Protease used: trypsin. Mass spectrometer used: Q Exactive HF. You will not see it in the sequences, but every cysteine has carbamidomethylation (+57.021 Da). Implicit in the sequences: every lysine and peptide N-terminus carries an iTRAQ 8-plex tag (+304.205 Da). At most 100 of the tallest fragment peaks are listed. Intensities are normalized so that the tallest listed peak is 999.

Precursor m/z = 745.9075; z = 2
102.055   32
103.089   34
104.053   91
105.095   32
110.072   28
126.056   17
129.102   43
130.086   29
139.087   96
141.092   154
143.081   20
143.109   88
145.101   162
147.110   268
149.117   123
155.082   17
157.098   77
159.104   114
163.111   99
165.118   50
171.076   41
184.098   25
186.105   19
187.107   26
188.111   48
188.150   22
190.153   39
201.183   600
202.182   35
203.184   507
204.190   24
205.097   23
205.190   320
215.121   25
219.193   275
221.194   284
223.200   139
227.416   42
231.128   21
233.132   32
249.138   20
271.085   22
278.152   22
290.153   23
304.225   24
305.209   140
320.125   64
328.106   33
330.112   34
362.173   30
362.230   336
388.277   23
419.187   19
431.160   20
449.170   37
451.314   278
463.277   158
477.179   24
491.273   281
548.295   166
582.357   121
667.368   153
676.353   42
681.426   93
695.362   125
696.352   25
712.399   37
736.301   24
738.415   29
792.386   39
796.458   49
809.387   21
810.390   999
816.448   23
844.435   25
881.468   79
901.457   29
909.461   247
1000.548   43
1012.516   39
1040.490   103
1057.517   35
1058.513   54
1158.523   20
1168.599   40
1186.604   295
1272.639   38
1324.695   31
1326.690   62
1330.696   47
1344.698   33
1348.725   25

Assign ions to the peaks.
810.390 = b(5), 362.230 = b(1), 491.273 = b(2), 451.314 = y(1), 909.461 = b(6), 548.295 = b(3), 463.277 = a(2), 667.368 = a(4), 305.209 = tag ion, 695.362 = b(4), 582.357 = y(2), 1040.490 = b(7), 681.426 = y(3), 104.053 = immonium M, 881.468 = a(6), 320.125 = internal GFD, 796.458 = y(4), 1000.548 = y(6), 792.386 = b(5)-H2O, 102.055 = immonium E, 419.187 = internal GFDV

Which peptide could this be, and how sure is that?
GEGFDVMK
Assignment confidence: secure

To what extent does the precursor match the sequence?
The mass error is -3.7 ppm, as the calculated m/z is 745.9103.

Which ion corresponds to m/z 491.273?
At m/z 491.273: b(2), corresponding to the first 2 residues (GE), charge 1+.

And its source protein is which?
Developmentally regulated GTP binding protein 2 (DRG2, A0A8C2RDY0), residues 52 to 59.